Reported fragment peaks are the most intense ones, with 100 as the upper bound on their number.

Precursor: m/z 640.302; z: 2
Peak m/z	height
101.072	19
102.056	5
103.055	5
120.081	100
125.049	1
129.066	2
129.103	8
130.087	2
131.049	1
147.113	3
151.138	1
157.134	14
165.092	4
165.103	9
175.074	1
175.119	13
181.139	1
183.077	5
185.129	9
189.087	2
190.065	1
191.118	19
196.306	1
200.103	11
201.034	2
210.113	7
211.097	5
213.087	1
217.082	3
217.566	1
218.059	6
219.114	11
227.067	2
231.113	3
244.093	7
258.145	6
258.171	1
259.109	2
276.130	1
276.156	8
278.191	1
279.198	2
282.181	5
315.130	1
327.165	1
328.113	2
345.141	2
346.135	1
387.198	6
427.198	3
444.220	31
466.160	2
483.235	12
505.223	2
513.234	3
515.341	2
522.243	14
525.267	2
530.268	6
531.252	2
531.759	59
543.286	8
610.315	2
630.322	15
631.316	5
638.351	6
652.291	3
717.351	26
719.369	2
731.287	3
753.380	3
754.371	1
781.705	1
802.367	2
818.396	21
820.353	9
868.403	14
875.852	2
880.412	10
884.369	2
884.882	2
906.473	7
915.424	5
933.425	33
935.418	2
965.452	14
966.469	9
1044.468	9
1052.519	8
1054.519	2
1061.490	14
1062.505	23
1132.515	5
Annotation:
m/z 175.119: y_1
m/z 387.198: y_3
m/z 444.220: y_4
m/z 543.286: y_5
m/z 630.322: y_6
m/z 717.351: y_7
m/z 818.396: y_8
m/z 933.425: y_9
m/z 1061.490: y_10
m/z 531.252: y_10²⁺
m/z 1132.515: y_11
m/z 219.114: b_2
m/z 427.198: y_4-NH3
m/z 915.424: y_9-H2O
m/z 1044.468: y_10-NH3
m/z 522.243: y_10-H2O²⁺
m/z 191.118: a_2
m/z 189.087: internal TS
m/z 200.103: internal AQ
m/z 213.087: internal PD
m/z 217.082: internal DT
m/z 244.093: internal QD
m/z 315.130: internal AQD
m/z 345.141: internal QDT
m/z 101.072: immonium Q
m/z 120.081: immonium F
ID: FAQDTSSVGPDR
How sure: very high
Modifications: none
Formula: C53H82N16O21
Intensity explained: 52%
Cleavages seen: 10 of 11
Precursor neutral mass: 1278.589 Da
Order not fixed by the main ion series: P10-D11

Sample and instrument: Organism: Homo sapiens. Experimental condition: material: cultured cells; method: SILAC triplex (light, medium, heavy), Q Exactive HCD DDA; mixed cell types: embryonic stem cells, embryonic stem cell-derived MSC, bone marrow-derived MSC; extract: nuclear protein fraction; fraction: 1. The experiment used HCD for fragmentation.